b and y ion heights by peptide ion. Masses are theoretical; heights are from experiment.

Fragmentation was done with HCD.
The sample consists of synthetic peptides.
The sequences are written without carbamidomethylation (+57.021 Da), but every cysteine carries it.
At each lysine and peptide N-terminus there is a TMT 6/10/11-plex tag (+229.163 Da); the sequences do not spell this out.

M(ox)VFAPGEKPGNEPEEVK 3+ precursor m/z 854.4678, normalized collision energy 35
376.276 48 y1
377.206 24 b1
475.344 29 y2
476.274 14 b2
604.387 19 y3
614.325 10 y9++
623.342 19 b3
667.881 19 b8++
694.380 24 b4
733.429 5 y4
792.953 29 y10++
801.939 5 b11++
830.482 95 y5
848.454 10 b6
857.475 10 y11++
866.461 14 b12++
885.986 5 y12++
934.512 100 y13++
959.525 14 y6
970.030 29 y14++
977.496 10 b7
1043.565 24 y15++
1073.568 10 y7
1093.099 19 y16++
1130.589 10 y8
1227.642 81 y9
1713.942 5 y11
1868.017 5 y13

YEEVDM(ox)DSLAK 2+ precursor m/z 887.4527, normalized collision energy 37
376.276 81 y1
393.234 50 b1
447.313 59 y2
522.276 62 b2
560.397 25 y3
647.429 97 y4
651.319 84 b3
750.387 37 b4
762.456 25 y5
865.414 100 b5
909.491 4 y6
1024.518 3 y7
1127.476 5 b7
1214.508 4 b8
1327.593 2 b9
1381.672 2 y10
1398.630 3 b10

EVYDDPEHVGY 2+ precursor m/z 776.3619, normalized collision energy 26
182.081 1 y1
239.103 1 y2
338.171 2 y3
359.213 3 b1
458.281 3 b2
475.230 13 y4
607.780 100 b8++
621.345 2 b3
657.314 49 b9++
685.825 21 b10++
701.325 26 y6
736.371 16 b4
816.352 4 y7
851.398 70 b5
948.451 2 b6
1077.494 42 b7
1214.553 3 b8

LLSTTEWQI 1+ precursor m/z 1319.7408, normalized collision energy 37
343.254 100 b1
446.240 6 y3
456.338 55 b2
543.370 48 b3
644.418 27 b4
745.466 29 b5
874.508 47 b6
1060.588 9 b7

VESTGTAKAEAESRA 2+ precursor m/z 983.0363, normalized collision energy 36
246.156 5 y2
329.239 75 b1
333.188 100 y3
458.281 71 b2
462.231 12 y4
533.268 66 y5
545.313 26 b3
545.806 4 y8++
581.325 4 y9++
616.866 8 b8++
631.849 3 y10++
646.361 19 b4
652.385 6 b9++
660.359 9 y11++
662.310 13 y6
703.382 8 b5
710.883 6 y12++
716.906 16 b10++
733.348 23 y7
752.425 7 b11++
754.399 27 y13++
804.430 11 b6
816.946 18 b12++
818.921 16 y14++
860.462 10 b13++
875.467 10 b7
938.512 48 b14++
1090.605 8 y8
1161.642 9 y9
1232.725 9 b8
1262.690 8 y10
1303.762 6 b9
1319.712 17 y11
1420.759 15 y12
1432.805 19 b10
1503.842 5 b11
1507.791 28 y13
1632.885 16 b12
1636.834 22 y14

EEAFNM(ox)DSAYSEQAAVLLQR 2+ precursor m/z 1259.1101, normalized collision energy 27
175.119 75 y1
303.178 50 y2
359.213 50 b1
416.262 50 y3
488.255 100 b2
529.346 75 y4
559.292 50 b3
628.414 25 y5
699.451 25 y6
706.361 50 b4
820.404 25 b5
898.547 50 y8
1082.466 100 b7
1114.621 25 y10
1435.754 75 y13

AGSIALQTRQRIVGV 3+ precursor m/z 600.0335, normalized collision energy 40
118.086 9 y1
175.108 21 y2
274.176 4 y3
301.207 13 b1
358.229 6 b2
445.261 47 b3
528.817 2 y9++
543.361 7 y5
558.345 68 b4
564.340 7 b9++
585.359 7 y10++
620.878 2 y11++
628.370 12 b10++
629.382 100 b5
671.420 12 y6
677.420 4 y12++
720.936 3 y13++
742.466 20 b6
749.447 16 y14++
870.525 6 b7

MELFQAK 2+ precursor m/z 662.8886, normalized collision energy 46
361.211 42 b1
376.276 23 y1
447.313 19 y2
490.253 100 b2
603.337 36 b3
750.406 14 b4
835.524 2 y5
878.464 6 b5

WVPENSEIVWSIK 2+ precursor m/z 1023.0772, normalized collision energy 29
376.276 24 y1
416.250 36 b1
489.360 8 y2
515.318 100 b2
576.392 14 y3
741.413 7 b4
762.471 21 y4
765.922 6 y11++
815.456 6 y12++
855.456 2 b5
861.540 10 y5
974.624 6 y6
1071.531 6 b7
1184.615 7 b8
1190.698 2 y8
1283.683 15 b9
1304.741 6 y9
1469.763 3 b10
1530.837 82 y11
1629.905 13 y12

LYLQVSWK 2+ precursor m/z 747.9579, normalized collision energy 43
343.254 100 b1
376.276 43 y1
506.318 70 b2
562.355 19 y2
619.402 38 b3
649.387 22 y3
747.460 45 b4
748.456 23 y4
846.529 5 b5
876.514 5 y5
933.561 3 b6

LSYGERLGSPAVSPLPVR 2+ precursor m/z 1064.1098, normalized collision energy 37
175.119 100 y1
343.254 62 b1
371.240 31 y3
430.286 33 b2
581.377 28 y5
593.350 15 b3
650.371 18 b4
668.409 18 y6
674.907 38 y13++
680.875 21 b11++
730.409 23 b12++
767.939 5 y15++
773.925 46 b13++
779.414 28 b5
822.451 18 b14++
849.470 13 y16++
878.993 54 b15++
892.986 13 y17++
935.567 44 y9
977.054 28 b17++
1022.599 13 y10
1079.621 38 y11
1192.705 54 y12
1360.742 8 b11
1459.811 10 b12
1546.843 13 b13
1756.979 18 b15

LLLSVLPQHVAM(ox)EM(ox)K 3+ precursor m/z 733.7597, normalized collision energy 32
343.254 14 b1
376.276 16 y1
456.338 9 b2
485.251 2 y6++
523.311 9 y2
553.780 25 y7++
569.422 11 b3
615.892 93 b9++
652.354 11 y3
656.454 18 b4
665.426 66 b10++
666.336 36 y9++
700.945 32 b11++
722.878 5 y10++
755.523 48 b5
774.463 11 b12++
799.389 11 y4
815.928 2 y12++
838.984 7 b13++
868.607 100 b6
870.426 45 y5
872.470 5 y13++
912.502 2 b14++
929.012 5 y14++
969.495 16 y6
1093.718 39 b8
1106.554 5 y7
1230.777 2 b9
1331.665 5 y9